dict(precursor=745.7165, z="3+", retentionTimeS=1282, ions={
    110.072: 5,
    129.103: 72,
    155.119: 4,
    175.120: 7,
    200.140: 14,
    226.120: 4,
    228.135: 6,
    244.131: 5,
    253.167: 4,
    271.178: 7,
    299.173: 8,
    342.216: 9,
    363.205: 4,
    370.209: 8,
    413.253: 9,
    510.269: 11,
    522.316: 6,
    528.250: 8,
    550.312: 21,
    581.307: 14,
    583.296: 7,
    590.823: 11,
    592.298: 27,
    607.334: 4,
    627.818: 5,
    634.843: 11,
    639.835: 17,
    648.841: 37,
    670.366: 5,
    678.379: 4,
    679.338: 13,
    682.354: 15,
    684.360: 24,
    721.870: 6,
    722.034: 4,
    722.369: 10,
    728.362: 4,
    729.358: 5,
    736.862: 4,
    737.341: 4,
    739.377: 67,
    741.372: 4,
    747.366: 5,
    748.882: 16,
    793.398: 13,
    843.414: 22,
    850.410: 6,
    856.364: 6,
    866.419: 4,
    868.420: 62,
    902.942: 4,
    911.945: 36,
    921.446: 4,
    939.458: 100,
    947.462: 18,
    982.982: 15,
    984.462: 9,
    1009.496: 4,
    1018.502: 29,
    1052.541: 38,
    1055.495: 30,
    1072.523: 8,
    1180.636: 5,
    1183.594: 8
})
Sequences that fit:
1. AKAAAHGADFDKLAEGTAFTSR, 99%
PTMs: none; Chemical formula: C97H151N29O32; Precursor error: +8.8 ppm; Bond coverage: 18 of 21; Taxon: Nitratidesulfovibrio vulgaris; Precursor neutral mass: 2234.128 Da; Order not shown by the fragments: A8-D9, F10-D11, T20-S21
Interpreted peaks:
ion	m/z
H immonium	110.072
y1	175.120
b2	200.140
int DK	244.131
b3-H2O	253.167
b3	271.178
b4	342.216
y3	363.205
b5	413.253
y4	510.269
a6	522.316
b11²⁺	528.250
b6	550.312
y5	581.307
b12-H2O²⁺	583.296
y11²⁺	590.823
b12²⁺	592.298
b7	607.334
b13-H2O²⁺	639.835
b13²⁺	648.841
y20³⁺	679.338
y6	682.354
b14²⁺	684.360
y13²⁺	721.870
y21³⁺	722.034
y7	739.377
b15²⁺	748.882
b9	793.398
y16²⁺	843.414
y8-H2O	850.410
y8	868.420
y17-H2O²⁺	902.942
y17²⁺	911.945
y9-H2O	921.446
y9	939.458
y18²⁺	947.462
y19²⁺	982.982
y20-H2O²⁺	1009.496
y20²⁺	1018.502
y10	1052.541
b11	1055.495
y11	1180.636
b12	1183.594

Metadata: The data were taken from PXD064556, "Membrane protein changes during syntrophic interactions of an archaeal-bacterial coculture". Organisms in this study: Nitratidesulfovibrio vulgaris str. Hildenborough and Methanococcus maripaludis S2. Conditions of this sample: material: whole cells; medium: CCMA medium, anaerobic, 37 °C; time: stationary phase. Proteins were subjected to digestion with trypsin. These are HCD spectra acquired on Orbitrap Exploris 480.